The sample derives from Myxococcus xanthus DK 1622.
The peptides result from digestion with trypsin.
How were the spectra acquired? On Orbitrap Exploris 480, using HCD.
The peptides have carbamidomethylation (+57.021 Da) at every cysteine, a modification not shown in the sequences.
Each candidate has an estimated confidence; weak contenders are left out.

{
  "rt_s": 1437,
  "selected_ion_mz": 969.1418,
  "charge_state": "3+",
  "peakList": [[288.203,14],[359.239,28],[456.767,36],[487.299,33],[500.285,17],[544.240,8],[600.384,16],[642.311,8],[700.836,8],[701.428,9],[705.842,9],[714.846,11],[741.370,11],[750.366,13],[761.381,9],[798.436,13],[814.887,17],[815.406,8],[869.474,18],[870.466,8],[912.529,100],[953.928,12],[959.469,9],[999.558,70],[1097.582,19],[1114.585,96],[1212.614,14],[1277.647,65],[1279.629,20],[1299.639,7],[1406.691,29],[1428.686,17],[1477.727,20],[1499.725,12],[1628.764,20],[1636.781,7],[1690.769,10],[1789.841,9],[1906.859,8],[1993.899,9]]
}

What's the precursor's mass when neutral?
2904.404 Da, the result of (m/z minus 1.00728) times 3.

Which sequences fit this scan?
VKPTATAEAVEDSEAEYDSPNTLQAIR
Confidence: 99%

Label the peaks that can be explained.
288.203 = y2 | 359.239 = y3 | 456.767 = y8++ | 487.299 = y4 | 500.285 = y9++ | 600.384 = y5 | 701.428 = y6 | 705.842 = b14-H2O++ | 714.846 = b14++ | 750.366 = b15++ | 798.436 = b8 | 814.887 = b16++ | 869.474 = b9 | 912.529 = y8 | 953.928 = b18++ | 999.558 = y9 | 1097.582 = b11 | 1114.585 = y10 | 1212.614 = b12 | 1277.647 = y11 | 1299.639 = b13 | 1406.691 = y12 | 1428.686 = b14 | 1477.727 = y13 | 1499.725 = b15 | 1628.764 = b16 | 1906.859 = b18 | 1993.899 = b19

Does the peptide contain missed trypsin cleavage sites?
Zero.

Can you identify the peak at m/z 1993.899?
The identity of the m/z 1993.899 peak is b19: the first 19 residues (VKPTATAEAVEDSEAEYDS), charge 1+.

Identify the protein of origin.
D-alanine-D-alanine ligase family protein (MXAN_4097, Q1D4Z8), residues 357 to 383.

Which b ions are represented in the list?
b8, b9, b11, b12, b13, b14, b15, b16, b18 and b19.